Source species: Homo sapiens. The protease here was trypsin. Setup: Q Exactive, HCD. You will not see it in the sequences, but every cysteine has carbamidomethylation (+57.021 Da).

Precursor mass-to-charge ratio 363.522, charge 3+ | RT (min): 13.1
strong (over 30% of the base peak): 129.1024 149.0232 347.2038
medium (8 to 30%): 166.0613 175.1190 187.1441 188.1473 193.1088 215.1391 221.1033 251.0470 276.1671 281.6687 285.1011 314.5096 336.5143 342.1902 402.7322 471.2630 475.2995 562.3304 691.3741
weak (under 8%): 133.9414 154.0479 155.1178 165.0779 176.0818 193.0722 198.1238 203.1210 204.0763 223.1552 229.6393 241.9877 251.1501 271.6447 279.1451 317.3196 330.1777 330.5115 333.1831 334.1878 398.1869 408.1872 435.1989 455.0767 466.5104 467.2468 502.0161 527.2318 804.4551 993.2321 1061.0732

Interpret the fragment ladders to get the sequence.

The precursor appears at m/z 363.522 with charge 3+; its neutral mass is 1087.544 Da.

y series read C-terminus first; origin at water plus a proton (19.018):
y1 175.1190: +156.1012 = R
y2 276.1671: +101.0481 = T
y3 347.2038: +71.0367 = A
y4 475.2995: +128.0957 = K
y5 562.3304: +87.0309 = S
y6 691.3741: +129.0437 = E
y7 804.4551: +113.0810 = L/I
End of the y ladder to MH+: 284.10 = a gap that could be H + M(+15.99)

The b ions, taken from the N-terminus, build up from a proton (1.007):
b2 285.1011: +284.0938 = a gap that could be H + M(+15.99)
b3 398.1869: +113.0858 = L/I
b4 527.2318: +129.0449 = E

Together the steps give [gap 284.0938]LESKATR, with each open stretch written as its mass. Leu and Ile weigh the same, so both are written L.

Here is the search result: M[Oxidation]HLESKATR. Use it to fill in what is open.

M[Oxidation]H accounts for the 284.0938 gap (calc. 284.094).
Peptide mass: 1087.544 Da (calculated).

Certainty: very strong
Explained peaks:
175.1190 → y1
221.1033 → b2-CH4SO
223.1552 → int. HL-CO
229.6393 → y4-NH3^2+
251.1501 → int. HL
276.1671 → y2
281.6687 → y5^2+
285.1011 → b2
314.5096 → y8^3+
330.1777 → y3-NH3
334.1878 → b3-CH4SO
342.1902 → prec-CH4SO^3+
347.2038 → y3
398.1869 → b3
402.7322 → y7^2+
471.2630 → y8^2+
475.2995 → y4
527.2318 → b4
562.3304 → y5
691.3741 → y6
804.4551 → y7